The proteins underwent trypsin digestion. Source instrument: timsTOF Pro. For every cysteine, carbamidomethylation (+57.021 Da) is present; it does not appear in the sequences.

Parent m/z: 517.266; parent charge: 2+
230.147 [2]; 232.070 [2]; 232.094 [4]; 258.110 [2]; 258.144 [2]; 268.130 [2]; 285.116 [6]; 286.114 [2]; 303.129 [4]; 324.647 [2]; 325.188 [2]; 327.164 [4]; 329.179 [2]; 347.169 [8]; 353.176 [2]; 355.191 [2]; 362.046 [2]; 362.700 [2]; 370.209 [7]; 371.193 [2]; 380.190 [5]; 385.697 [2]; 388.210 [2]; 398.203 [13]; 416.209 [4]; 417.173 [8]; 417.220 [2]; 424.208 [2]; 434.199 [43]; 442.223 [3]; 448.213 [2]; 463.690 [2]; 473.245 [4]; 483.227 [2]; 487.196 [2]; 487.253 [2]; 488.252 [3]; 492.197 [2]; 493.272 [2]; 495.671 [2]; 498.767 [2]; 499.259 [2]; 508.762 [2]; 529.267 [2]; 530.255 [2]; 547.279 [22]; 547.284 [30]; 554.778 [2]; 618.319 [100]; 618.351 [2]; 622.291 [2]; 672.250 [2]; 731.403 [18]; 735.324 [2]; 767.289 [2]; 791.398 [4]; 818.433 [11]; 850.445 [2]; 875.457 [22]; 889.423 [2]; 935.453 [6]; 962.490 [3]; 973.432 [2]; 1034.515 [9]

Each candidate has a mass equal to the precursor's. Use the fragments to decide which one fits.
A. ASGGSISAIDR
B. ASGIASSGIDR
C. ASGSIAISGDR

C, that is, ASGSIAISGDR.

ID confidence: secure, 99%
Matched peaks: 232.094 SGS internal | 258.144 GSI internal | 285.116 b4-H2O | 303.129 b4 | 329.179 GSIA internal | 347.169 y3 | 398.203 b5-H2O | 416.209 b5 | 417.173 y4-NH3 | 434.199 y4 | 487.253 b6 | 529.267 y5-H2O | 530.255 y5-NH3 | 547.284 y5 | 618.319 y6 | 731.403 y7 | 818.433 y8 | 875.457 y9 | 962.490 y10